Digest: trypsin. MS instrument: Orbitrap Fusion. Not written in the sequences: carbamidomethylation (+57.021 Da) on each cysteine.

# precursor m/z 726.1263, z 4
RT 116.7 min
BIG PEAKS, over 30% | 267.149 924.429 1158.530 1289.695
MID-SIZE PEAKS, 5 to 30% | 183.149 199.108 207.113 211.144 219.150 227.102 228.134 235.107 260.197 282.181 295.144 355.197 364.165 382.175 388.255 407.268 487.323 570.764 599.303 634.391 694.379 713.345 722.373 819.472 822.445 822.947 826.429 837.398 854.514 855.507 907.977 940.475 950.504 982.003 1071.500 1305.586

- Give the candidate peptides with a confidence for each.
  {"PLATTDNLNFGNPEKPEIMGQFVGAIK": 0.99}

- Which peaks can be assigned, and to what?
  1289.695 y12; 819.472 y8; 355.197 internal PEK; 713.345 b7; 822.947 y15^2 13C; 388.255 y4; 183.149 a2; 822.445 y15^2; 599.303 b6; 634.391 y6; 211.144 b2; 950.504 y9; 940.475 b9; 260.197 y2; 487.323 y5; 826.429 b8; 282.181 b3; 228.134 internal VGA; 907.977 y17^2; 694.379 internal PEKPEI